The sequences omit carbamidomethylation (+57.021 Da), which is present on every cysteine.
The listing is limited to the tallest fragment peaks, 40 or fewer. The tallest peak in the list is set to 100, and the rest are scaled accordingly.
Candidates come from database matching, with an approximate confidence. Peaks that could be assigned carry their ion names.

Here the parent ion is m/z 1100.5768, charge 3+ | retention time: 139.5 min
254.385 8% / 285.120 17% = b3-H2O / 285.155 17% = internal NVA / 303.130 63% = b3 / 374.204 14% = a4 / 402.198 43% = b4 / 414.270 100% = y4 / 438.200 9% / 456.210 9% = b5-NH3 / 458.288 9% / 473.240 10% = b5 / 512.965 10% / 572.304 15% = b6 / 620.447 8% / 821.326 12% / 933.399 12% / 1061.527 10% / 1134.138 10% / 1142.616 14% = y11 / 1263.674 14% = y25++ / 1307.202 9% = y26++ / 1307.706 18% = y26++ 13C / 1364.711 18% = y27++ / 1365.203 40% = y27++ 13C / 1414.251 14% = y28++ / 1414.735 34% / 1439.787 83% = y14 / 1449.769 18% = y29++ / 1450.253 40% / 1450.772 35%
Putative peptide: STNVAVDSGGFDELGGLLKPTVASQNQSLPVAK
Reliability: very likely
PTMs: none; Calculated monoisotopic mass: 3298.7045 Da; Bonds covered: 9 of 32; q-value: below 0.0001; From protein: Phosphatidylinositol-binding clathrin assembly protein (Picalm, Q7M6Y3); Protein positions: 497-529; Neutral mass: 3298.709 Da; Residues the ladder does not order: S1-N3, G9-K19, P20-V22, A23-L29, P30-K33

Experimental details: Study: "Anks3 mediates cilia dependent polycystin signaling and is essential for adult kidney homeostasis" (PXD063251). In terms of species, the sample is from Mus musculus. Anti-Anks3 immunoprecipitation with Protein G magnetic beads; SDS-PAGE, 75 kDa band excised, in-gel reduction, alkylation and trypsin digestion; nanoACQUITY C18 nanoLC, Orbitrap HCD MS/MS, label-free quantitation, triplicate injections. Proteolytic enzyme: trypsin. The mass spectrometer was Q Exactive Plus.